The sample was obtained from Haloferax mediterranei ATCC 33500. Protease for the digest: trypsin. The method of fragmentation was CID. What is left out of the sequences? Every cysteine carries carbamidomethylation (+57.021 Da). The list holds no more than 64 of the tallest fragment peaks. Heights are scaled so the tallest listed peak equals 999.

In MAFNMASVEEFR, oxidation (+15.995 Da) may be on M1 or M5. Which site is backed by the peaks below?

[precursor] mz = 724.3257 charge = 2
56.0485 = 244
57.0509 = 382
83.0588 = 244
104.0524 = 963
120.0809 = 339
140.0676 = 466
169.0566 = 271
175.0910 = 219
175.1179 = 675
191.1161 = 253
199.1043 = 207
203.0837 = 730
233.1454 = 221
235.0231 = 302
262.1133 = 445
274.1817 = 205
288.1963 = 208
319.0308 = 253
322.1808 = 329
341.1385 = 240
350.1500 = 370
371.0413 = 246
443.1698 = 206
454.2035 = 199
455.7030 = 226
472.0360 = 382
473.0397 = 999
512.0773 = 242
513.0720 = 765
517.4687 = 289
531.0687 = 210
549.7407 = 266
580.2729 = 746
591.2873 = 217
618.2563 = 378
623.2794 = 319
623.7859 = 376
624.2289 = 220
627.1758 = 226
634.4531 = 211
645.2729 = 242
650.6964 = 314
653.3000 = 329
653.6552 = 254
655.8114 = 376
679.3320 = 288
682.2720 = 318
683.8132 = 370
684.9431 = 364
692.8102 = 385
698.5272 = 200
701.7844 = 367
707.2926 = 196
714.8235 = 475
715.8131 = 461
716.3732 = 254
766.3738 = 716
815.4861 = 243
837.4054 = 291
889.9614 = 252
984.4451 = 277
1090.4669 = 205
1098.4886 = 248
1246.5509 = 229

Modification at M5 explains b2 at 203.0837, b3 at 350.1500 and y10^2 at 623.2794; modification at M1 does not. The modified site is M5, giving MAFNM[Oxidation]ASVEEFR.

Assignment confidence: almost certain, 99%
Peak assignments:
- 104.0524: imm M
- 120.0809: imm F
- 175.0910: a2
- 175.1179: y1
- 203.0837: b2
- 350.1500: b3
- 549.7407: y9^2
- 580.2729: y4
- 623.2794: y10^2
- 623.7859: y10^2 isotope
- 679.3320: y5
- 682.2720: b6
- 715.8131: precursor-NH3^2
- 766.3738: y6
- 837.4054: y7
- 984.4451: y8
- 1098.4886: y9